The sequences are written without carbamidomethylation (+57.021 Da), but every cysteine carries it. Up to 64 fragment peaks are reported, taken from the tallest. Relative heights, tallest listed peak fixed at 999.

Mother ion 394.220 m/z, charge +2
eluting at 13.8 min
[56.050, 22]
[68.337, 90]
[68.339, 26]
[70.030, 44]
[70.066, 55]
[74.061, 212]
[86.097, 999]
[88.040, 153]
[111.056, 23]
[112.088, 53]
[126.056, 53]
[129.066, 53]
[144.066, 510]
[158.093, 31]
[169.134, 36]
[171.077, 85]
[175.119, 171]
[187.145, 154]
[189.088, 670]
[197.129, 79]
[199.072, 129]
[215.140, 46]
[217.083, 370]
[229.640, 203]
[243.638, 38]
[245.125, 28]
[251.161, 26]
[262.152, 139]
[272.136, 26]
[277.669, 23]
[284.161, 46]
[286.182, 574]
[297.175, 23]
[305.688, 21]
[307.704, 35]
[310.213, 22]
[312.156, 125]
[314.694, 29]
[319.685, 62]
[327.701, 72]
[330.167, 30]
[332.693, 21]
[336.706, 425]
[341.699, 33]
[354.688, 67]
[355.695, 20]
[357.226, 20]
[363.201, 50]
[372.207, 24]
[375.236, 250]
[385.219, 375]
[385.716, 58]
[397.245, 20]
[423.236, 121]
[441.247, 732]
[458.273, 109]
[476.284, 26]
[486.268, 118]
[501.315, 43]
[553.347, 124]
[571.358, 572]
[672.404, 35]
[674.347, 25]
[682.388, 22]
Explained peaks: no ion series assigned
Potential peptides: unknown
Neutral mass: 786.425 Da

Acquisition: Species sampled: Homo sapiens. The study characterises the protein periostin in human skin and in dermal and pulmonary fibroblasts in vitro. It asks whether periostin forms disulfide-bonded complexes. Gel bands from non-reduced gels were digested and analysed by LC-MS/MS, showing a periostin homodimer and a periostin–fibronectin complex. Experimental condition: material: skin; fraction: lower gel band. Digestion protease: trypsin. Data were collected with HCD fragmentation on Orbitrap Eclipse.